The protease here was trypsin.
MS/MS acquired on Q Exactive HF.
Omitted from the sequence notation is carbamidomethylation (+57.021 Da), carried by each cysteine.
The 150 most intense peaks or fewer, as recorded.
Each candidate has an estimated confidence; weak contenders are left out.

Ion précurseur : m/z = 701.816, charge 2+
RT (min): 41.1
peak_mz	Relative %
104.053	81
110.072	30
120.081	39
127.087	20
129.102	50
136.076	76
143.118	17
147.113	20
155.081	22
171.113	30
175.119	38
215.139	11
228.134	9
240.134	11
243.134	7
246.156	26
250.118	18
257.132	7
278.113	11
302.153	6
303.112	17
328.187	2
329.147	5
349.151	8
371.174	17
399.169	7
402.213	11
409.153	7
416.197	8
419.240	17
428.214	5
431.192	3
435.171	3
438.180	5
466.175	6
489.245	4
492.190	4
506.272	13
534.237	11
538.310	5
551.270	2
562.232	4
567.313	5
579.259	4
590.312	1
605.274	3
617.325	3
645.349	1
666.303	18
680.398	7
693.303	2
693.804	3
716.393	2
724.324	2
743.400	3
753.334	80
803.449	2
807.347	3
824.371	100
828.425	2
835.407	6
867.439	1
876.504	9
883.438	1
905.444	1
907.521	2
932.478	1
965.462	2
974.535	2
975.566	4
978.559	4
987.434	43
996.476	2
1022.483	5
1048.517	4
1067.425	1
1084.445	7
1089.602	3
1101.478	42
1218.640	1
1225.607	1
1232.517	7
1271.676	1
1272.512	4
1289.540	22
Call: IGMNYASCSPFR
Estimated probability: 99%
Not ruled out: nothing close
Mods: only the fixed ones; Molecular formula: C60H91N17O18S2; Bond coverage: 10 of 11; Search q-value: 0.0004; Measured neutral mass: 1401.617 Da
Annotated peaks: {"104.053": "immonium M", "120.081": "immonium F", "136.076": "immonium Y", "143.118": "a2", "171.113": "b2", "175.119": "y1", "250.118": "internal NY-CO", "278.113": "internal NY", "302.153": "b3", "303.112": "internal GMN", "349.151": "internal NYA", "399.169": "b4-NH3", "402.213": "y3-NH3", "409.153": "internal MNY", "416.197": "b4", "419.240": "y3", "466.175": "internal GMNY", "489.245": "y4-NH3", "492.190": "internal CSPF", "506.272": "y4", "562.232": "b5-NH3", "579.259": "b5", "666.303": "y5", "693.303": "prec-NH3++", "753.334": "y6", "807.347": "y7-NH3", "824.371": "y7", "987.434": "y8", "1084.445": "y9-NH3", "1101.478": "y9", "1232.517": "y10", "1272.512": "y11-NH3", "1289.540": "y11"}